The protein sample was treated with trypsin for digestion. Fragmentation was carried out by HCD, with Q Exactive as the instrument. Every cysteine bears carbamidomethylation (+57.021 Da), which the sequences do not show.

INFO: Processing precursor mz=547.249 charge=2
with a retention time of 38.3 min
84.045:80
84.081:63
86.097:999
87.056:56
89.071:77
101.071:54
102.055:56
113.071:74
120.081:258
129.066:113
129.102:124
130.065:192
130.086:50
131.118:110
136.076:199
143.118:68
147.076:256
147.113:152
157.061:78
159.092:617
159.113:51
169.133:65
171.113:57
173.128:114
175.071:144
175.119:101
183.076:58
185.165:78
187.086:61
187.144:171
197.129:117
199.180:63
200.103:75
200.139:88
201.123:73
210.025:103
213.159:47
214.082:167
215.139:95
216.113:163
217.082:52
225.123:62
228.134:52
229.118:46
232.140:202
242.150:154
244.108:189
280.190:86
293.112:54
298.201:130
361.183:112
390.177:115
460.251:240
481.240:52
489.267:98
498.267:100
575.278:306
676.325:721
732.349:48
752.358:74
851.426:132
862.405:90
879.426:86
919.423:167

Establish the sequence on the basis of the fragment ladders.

Precursor neutral mass is 1092.483 Da (m/z 547.249, charge state 2+).

Start at 19.018 (water plus a proton) and follow the y series from the C-terminus:
y1 175.119: +156.101 = R
y2 232.140: +57.021 = G
y3 361.183: +129.043 = E
y4 460.251: +99.068 = V
y5 575.278: +115.027 = D
y6 676.325: +101.047 = T
y7 862.405: +186.080 = W
y8 919.423: +57.018 = G
Step from the final y ion to the whole peptide (MH+): 174.07 = a gap consistent with S + S

Together the steps give {174.07}GWTDVEGR, with each open stretch written as its mass.

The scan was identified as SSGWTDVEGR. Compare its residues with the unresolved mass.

SS accounts for the 174.07 gap (calc. 174.064).
Calculated mass 1092.484 Da; observed 1092.483 Da.

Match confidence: 99%
Matched peaks: 84.045 -> imm(E-18); 102.055 -> imm(E); 147.076 -> a2; 157.061 -> b2-18; 159.092 -> imm(W); 175.071 -> b2; 175.119 -> y1; 214.082 -> b3-18; 232.140 -> y2; 361.183 -> y3; 460.251 -> y4; 575.278 -> y5; 676.325 -> y6; 862.405 -> y7; 919.423 -> y8